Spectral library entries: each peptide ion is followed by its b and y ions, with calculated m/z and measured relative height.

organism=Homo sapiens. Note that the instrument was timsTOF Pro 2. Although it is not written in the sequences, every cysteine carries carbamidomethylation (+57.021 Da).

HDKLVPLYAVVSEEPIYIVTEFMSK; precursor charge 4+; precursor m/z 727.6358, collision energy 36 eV
234.145: 20% "y2"
365.185: 58% "y3"
402.242: 54% "b7++"
512.254: 68% "y4"
519.293: 47% "b9++"
568.827: 100% "b10++"
593.341: 28% "b5"
618.361: 56% "b11++"
641.296: 24% "y5"
690.393: 17% "b6"
728.873: 45% "y12++"
742.344: 32% "y6"
790.920: 42% "b14++"
841.412: 8% "y7"
954.496: 13% "y8"
966.541: 55% "b8"
1037.578: 37% "b9"
1117.560: 39% "y9"
1136.646: 38% "b10"
1230.644: 10% "y10"
1327.697: 24% "y11"

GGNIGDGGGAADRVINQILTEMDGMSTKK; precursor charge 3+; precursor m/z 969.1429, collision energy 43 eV
229.093: 36% "b3"
275.208: 5% "y2"
342.177: 76% "b4"
376.255: 17% "y3"
399.199: 20% "b5"
463.287: 52% "y4"
514.226: 33% "b6"
549.750: 27% "b13++"
564.257: 24% "y10++"
571.247: 38% "b7"
599.284: 71% "b14++"
620.799: 33% "y11++"
628.269: 5% "b8"
651.349: 30% "y6"
655.826: 65% "b15++"
677.341: 5% "y12++"
712.847: 27% "b16++"
741.371: 28% "y13++"
756.327: 14% "b10"
766.376: 31% "y7"
776.877: 56% "b17++"
798.392: 34% "y14++"
827.364: 20% "b11"
833.419: 30% "b18++"
854.934: 11% "y15++"
889.961: 24% "b19++"
897.417: 40% "y8"
940.485: 11% "b20++"
982.519: 25% "y17++"
1005.006: 13% "b21++"
1026.459: 41% "y9"
1040.032: 6% "y18++"
1070.526: 22% "b22++"
1075.551: 7% "y19++"
1098.492: 18% "b13"
1111.069: 5% "y20++"
1127.507: 52% "y10"
1128.040: 28% "b23++"
1139.580: 37% "y21++"
1168.091: 5% "y22++"
1196.602: 57% "y23++"
1197.561: 5% "b14"
1222.071: 36% "b25++"
1240.591: 13% "y11"
1254.115: 34% "y24++"
1282.626: 100% "y25++"
1310.645: 26% "b15"
1339.168: 6% "y26++"
1353.675: 41% "y12"
1552.746: 6% "b17"
1595.777: 5% "y14"
1665.830: 12% "b18"

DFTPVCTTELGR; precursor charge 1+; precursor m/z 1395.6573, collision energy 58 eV
345.224: 50% "y3"
676.362: 100% "y6"
836.393: 56% "y7"
1164.524: 44% "b10"
1280.630: 88% "y11"

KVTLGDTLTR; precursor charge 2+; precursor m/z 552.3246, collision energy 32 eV
228.171: 22% "b2"
329.218: 31% "b3"
442.302: 23% "b4"
490.298: 38% "y4"
605.325: 14% "y5"
662.347: 100% "y6"
775.431: 80% "y7"
876.479: 88% "y8"
975.547: 69% "y9"

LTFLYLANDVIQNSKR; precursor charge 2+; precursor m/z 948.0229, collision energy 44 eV
475.292: 67% "b4"
504.289: 42% "y4"
632.347: 49% "y5"
745.432: 12% "y6"
751.439: 83% "b6"
844.500: 63% "y7"
1073.570: 44% "y9"
1144.607: 100% "y10"
1257.691: 25% "y11"
1420.754: 25% "y12"

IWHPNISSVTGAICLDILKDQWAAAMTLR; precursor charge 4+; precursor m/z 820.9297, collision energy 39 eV
591.328: 37% "y5"
662.365: 45% "y6"
733.403: 38% "y7"
816.432: 54% "y14++"
919.482: 56% "y8"
1034.542: 30% "b9"
1047.540: 21% "y9"
1073.561: 10% "y19++"
1124.085: 12% "y20++"
1181.615: 100% "b21++"
1536.763: 36% "b14"

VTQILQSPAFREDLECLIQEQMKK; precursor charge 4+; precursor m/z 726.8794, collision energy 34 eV
329.182: 65% "b3"
406.248: 12% "y3"
442.266: 20% "b4"
452.750: 44% "y7++"
509.292: 49% "y8++"
534.307: 39% "y4"
653.828: 100% "y10++"
663.349: 48% "y5"
791.408: 12% "y6"
864.452: 78% "b15++"
904.492: 46% "y7"
944.467: 11% "b16++"
983.990: 50% "y15++"
1017.576: 31% "y8"
1019.508: 23% "y16++"
1068.035: 10% "y17++"
1111.551: 28% "y18++"
1175.580: 59% "y19++"
1177.607: 11% "y9"
1306.649: 27% "y10"
1485.770: 36% "b13"

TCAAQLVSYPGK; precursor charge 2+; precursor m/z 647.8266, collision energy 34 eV
262.086: 72% "b2"
301.187: 88% "y3"
404.160: 14% "b4"
464.250: 51% "y4"
532.218: 64% "b5"
551.282: 64% "y5"
645.302: 80% "b6"
650.351: 89% "y6"
744.371: 32% "b7"
763.435: 100% "y7"
891.493: 54% "y8"
962.531: 15% "y9"
994.466: 15% "b9"
1033.568: 14% "y10"

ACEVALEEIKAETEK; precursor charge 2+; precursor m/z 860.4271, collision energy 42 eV
232.075: 66% "b2"
361.118: 30% "b3"
460.186: 55% "b4"
506.246: 100% "y4"
531.223: 54% "b5"
577.283: 85% "y5"
644.307: 34% "b6"
705.378: 30% "y6"
773.350: 48% "b7"
818.462: 39% "y7"
902.392: 35% "b8"
947.504: 66% "y8"
1076.547: 14% "y9"
1189.631: 18% "y10"
1214.609: 94% "b11"
1260.668: 18% "y11"
1488.779: 69% "y13"

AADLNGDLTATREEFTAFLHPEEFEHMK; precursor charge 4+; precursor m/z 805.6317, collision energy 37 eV
258.108: 96% "b3"
371.193: 42% "b4"
415.212: 34% "y3"
485.235: 31% "b5"
523.734: 54% "y8++"
542.257: 17% "b6"
592.264: 97% "y9++"
648.806: 99% "y10++"
657.284: 37% "b7"
691.323: 56% "y5"
722.340: 75% "y11++"
729.347: 35% "b14++"
757.858: 61% "y12++"
949.408: 15% "y7"
1046.461: 100% "y8"
1139.533: 15% "y18++"
1183.520: 55% "y9"
1296.604: 79% "y10"

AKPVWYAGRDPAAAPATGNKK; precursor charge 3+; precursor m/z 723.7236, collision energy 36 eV
358.208: 51% "y7++"
446.272: 62% "y4"
547.320: 27% "y5"
572.799: 50% "b10++"
582.340: 29% "b5"
618.357: 27% "y6"
656.844: 80% "b12++"
692.362: 55% "b13++"
712.884: 63% "y15++"
715.410: 59% "y7"
727.881: 17% "b14++"
794.416: 29% "y16++"
816.440: 46% "b7"
857.484: 13% "y9"
887.455: 59% "y17++"
928.521: 100% "y10"
936.989: 27% "y18++"
985.516: 77% "y19++"
1025.574: 30% "y11"
1424.760: 12% "y15"

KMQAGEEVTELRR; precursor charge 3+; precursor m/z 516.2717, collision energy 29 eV
444.304: 77% "y3"
451.756: 17% "y7++"
573.347: 33% "y4"
580.307: 67% "y10++"
644.336: 62% "y11++"
709.856: 100% "y12++"

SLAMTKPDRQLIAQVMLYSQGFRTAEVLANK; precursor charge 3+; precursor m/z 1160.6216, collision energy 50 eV
272.160: 95% "b3"
332.193: 13% "y3"
445.277: 13% "y4"
544.345: 31% "y5"
744.425: 46% "y7"
826.961: 63% "b15++"
1368.720: 47% "b24++"
1468.760: 78% "b26++"
1610.354: 100% "b29++"

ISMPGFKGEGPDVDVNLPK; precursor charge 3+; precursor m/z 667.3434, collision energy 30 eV
244.166: 21% "y2"
357.250: 55% "y3"
471.293: 47% "y4"
498.772: 38% "y9++"
551.273: 41% "b11++"
570.361: 21% "y5"
684.362: 9% "y13++"
685.388: 41% "y6"
784.456: 16% "y7"
786.407: 41% "y15++"
834.933: 100% "y16++"
899.483: 36% "y8"
900.453: 18% "y17++"
943.969: 31% "y18++"
947.466: 7% "b9"
1053.557: 24% "y10"
1182.600: 8% "y11"
1239.622: 28% "y12"
1367.717: 19% "y13"